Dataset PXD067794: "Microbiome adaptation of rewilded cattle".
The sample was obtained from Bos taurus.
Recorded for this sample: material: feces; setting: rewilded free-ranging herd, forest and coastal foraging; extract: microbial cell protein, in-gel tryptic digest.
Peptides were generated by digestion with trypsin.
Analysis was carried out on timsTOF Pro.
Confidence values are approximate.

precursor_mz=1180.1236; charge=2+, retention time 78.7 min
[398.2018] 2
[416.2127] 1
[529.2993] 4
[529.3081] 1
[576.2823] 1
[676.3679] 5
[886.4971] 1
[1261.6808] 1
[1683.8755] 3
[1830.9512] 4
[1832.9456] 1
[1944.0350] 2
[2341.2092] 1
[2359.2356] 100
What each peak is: b4-H2O+ (398.20), b4+ (416.21), b5+ (529.30), y5+ (576.28), b6+ (676.37), b8+ (886.50), y15+ (1683.88), y16+ (1830.95), y17+ (1944.04), parent+ (2359.24)
Top candidate: NSTIIFPLPIDM(ox)LQAIM(ox)GPKQ 90%
Mods: oxidation on M12 and oxidation on M17 | Molecular formula: C106H175N25O31S2 | Monoisotopic mass: 2358.2327 Da | Error: -0.0 ppm | Backbone bonds with an ion: 5 of 20 | Protein's organism: Bos taurus | Order not shown by the fragments: N1-I4, P7-L8, P9-I16, M17-Q21